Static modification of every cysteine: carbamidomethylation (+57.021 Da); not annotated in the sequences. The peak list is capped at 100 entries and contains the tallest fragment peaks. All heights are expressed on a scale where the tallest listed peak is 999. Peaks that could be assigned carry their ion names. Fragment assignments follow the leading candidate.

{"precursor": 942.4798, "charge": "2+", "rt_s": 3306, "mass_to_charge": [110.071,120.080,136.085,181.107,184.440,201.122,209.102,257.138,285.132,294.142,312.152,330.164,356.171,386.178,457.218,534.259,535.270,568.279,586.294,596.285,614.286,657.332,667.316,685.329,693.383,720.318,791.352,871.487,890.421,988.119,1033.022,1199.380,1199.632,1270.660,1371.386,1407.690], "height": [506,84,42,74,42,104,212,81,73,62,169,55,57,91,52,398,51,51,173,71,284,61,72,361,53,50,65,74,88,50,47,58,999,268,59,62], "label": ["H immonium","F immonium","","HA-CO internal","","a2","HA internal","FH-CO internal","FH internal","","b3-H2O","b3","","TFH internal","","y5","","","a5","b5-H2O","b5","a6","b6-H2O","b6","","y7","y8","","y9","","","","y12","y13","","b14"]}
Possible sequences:
1. EVTFHAPLVVAADGNSTR (0.90)
PTMs: none | Calculated mass: 1882.9537 Da | Precursor error: -4.6 ppm | Matched intensity: 86% | Bonds covered: 8 of 17 | Taxon: Streptomyces coelicolor | Precursor neutral mass: 1882.945 Da

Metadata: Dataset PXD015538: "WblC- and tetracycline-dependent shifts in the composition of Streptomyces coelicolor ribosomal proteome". Source organism: Streptomyces coelicolor A3(2). Experimental condition: strain: A3(2); material: 70S ribosome fraction; genotype: wild type; treatment: untreated. Enzymatic digestion was performed using trypsin. Data were collected with HCD fragmentation on Q Exactive.